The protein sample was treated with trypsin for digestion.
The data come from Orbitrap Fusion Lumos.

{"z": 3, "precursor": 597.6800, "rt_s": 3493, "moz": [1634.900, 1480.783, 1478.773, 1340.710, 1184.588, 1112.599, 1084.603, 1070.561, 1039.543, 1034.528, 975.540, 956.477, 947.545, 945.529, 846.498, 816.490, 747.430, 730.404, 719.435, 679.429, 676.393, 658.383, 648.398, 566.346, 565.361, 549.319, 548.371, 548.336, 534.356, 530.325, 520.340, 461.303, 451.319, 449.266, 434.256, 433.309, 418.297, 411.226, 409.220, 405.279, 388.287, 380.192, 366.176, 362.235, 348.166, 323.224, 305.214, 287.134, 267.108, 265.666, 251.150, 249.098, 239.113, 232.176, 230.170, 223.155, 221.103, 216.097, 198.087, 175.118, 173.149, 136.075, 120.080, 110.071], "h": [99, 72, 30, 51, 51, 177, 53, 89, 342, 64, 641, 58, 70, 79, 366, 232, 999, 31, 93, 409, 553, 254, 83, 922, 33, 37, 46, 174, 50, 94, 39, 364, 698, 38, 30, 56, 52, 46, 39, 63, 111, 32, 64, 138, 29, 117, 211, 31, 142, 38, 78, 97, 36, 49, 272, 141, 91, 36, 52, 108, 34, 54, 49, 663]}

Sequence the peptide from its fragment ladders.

The precursor at m/z 597.6800 with charge 3+ has a neutral mass of 1790.018 Da.

y series, reading in from the C-terminus, initial value water plus a proton (19.018):
y1 451.319: +432.301 = K(+304.21)
y2 566.346: +115.027 = tentatively D
y3 679.429: +113.083 = L/I
y4 816.490: +137.061 = H
y5 945.529: +129.039 = E
Between the last y ion and the whole peptide (MH+): 845.50 = a stretch that the mass alone does not identify

From a start of one proton (1.007), the b ions read from the N-terminal end:
b1 362.235: +361.228 = G with the terminal +304.21
b2 461.303: +99.068 = V
b3 548.336: +87.033 = S
b4 676.393: +128.057 = Q
b5 747.430: +71.037 = A
b6 846.498: +99.068 = V
b7 975.540: +129.042 = E
b8 1112.599: +137.059 = H
b10 1340.710: +228.111 = possibly D + L/I, or E + V, or M + P (order not shown)
Step from the last b ion to MH+ less water: 432.30 = K(+304.21)

Result: (tmtpro)-GVSQAVEHL<115.027>K(tmtpro), incomplete where a mass is shown. Read L as L or I.

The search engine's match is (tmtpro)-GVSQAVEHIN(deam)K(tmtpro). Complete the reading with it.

Gap 115.027 -> N(deam) (115.027)
Whole peptide: calculated 1790.018 Da, measured 1790.018.

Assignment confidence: almost certain, 99%
Fragment assignments:
m/z 110.071: imm. H
m/z 198.087: int(SQ-H2O)
m/z 216.097: int(SQ)
m/z 223.155: int(HI-CO)
m/z 239.113: int(EH-CO)
m/z 249.098: int(EH-H2O)
m/z 251.150: int(HI)
m/z 267.108: int(EH)
m/z 287.134: int(SQA)
m/z 305.214: cleaved tag
m/z 348.166: int(VEH-H2O)
m/z 362.235: b1
m/z 366.176: int(VEH)
m/z 380.192: int(EHI)
m/z 433.309: a2
m/z 451.319: y1
m/z 461.303: b2
m/z 520.340: a3
m/z 530.325: b3-H2O
m/z 548.336: b3
m/z 549.319: y2-NH3
m/z 566.346: y2
m/z 648.398: a4
m/z 658.383: b4-H2O
m/z 676.393: b4
m/z 679.429: y3
m/z 719.435: a5
m/z 730.404: b5-NH3
m/z 747.430: b5
m/z 816.490: y4
m/z 846.498: b6
m/z 945.529: y5
m/z 947.545: a7
m/z 975.540: b7
m/z 1084.603: a8
m/z 1112.599: b8
m/z 1340.710: b10